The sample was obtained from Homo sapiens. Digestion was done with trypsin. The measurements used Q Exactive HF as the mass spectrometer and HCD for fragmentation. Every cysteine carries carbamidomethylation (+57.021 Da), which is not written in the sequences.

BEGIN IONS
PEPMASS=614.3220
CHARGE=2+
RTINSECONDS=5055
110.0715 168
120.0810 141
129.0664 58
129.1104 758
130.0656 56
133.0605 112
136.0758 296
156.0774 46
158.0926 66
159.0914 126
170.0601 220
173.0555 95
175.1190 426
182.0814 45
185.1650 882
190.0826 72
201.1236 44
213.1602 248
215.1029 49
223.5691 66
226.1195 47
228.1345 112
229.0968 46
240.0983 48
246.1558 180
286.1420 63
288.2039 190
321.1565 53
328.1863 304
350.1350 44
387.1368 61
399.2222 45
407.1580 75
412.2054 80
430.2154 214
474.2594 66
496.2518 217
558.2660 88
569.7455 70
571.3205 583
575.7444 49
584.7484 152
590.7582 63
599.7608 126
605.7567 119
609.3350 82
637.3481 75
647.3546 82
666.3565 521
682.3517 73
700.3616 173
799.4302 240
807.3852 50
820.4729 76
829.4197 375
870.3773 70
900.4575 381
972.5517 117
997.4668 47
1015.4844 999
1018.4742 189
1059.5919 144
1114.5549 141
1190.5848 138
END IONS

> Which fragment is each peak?
y1+ 175.1190
y4+ 496.2518
y5+ 609.3350
y6+ 666.3565
y7+ 829.4197
y8+ 900.4575
y9+ 1015.4844
y10+ 1114.5549
b2+ 213.1602
b3+ 328.1863
b4+ 399.2222
y1-NH3+ 158.0926
y2-NH3+ 321.1565
y9-H2O+ 997.4668
a2+ 185.1650
internal VD 215.1029
internal GIG 228.1345
internal VDA 286.1420
internal DAY 350.1350
internal DAYG 407.1580
immonium Y 136.0758

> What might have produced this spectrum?
IVDAYGIGTYR - very high

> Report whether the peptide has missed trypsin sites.
No, none.

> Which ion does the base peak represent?
Identity of m/z 1015.4844: y9+ - the last 9 residues (DAYGIGTYR), charge 1+.

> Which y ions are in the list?
y1, y4, y5, y6, y7, y8, y9 and y10.